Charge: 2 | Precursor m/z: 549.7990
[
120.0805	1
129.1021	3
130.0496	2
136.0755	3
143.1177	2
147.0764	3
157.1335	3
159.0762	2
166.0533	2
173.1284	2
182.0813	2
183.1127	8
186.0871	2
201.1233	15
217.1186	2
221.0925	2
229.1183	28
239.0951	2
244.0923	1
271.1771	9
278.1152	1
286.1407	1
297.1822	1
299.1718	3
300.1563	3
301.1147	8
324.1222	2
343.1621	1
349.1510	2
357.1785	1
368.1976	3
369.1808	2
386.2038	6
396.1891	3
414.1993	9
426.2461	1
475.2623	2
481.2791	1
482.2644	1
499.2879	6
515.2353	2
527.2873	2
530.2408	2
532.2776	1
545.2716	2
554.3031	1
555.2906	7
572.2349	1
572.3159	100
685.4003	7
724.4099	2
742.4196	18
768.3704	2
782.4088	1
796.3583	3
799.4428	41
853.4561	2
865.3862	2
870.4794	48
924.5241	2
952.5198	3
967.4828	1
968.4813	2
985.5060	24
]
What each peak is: 572.3159 [y5]; 870.4794 [y9]; 799.4428 [y8]; 229.1183 [b2]; 985.5060 [y10]; 742.4196 [y7]; 201.1233 [a2]; 414.1993 [b5]; 301.1147 [int. DAGG]; 685.4003 [y6]; 555.2906 [y5-NH3]; 499.2879 [a6]; 386.2038 [a5]; 300.1563 [b3]; 396.1891 [b5-H2O]; 147.0764 [y1]; 299.1718 [int. AGGI]; 952.5198 [b10]; 130.0496 [y1-NH3]; 186.0871 [int. AGG]; 475.2623 [y4]; 853.4561 [y9-NH3]; 527.2873 [b6]; 724.4099 [y7-H2O]; 924.5241 [a10]; 968.4813 [y10-NH3]; 244.0923 [int. DAG]; 554.3031 [y5-H2O]; 426.2461 [int. PRTA]; 357.1785 [b4]; 782.4088 [y8-NH3]
Assignment: LDAGGIPRTAQ
Confidence in the match: 99%
Modified residues: none
Chemical formula: C46H79N15O16
Error: +0.5 ppm
Bonds covered: 8 of 10
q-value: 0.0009
Protein match: Calcium/calmodulin-dependent protein kinase type II subunit alpha (CAMK2A, Q9UQM7)
Location: 438-448
Precursor neutral mass: 1097.583 Da
Termini: one end was not made by the enzyme
Residues the ladder does not order: R8-A10

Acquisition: Organism: Homo sapiens. Proteins were digested with chymotrypsin. Fragment spectra were generated by HCD and measured on Orbitrap Eclipse.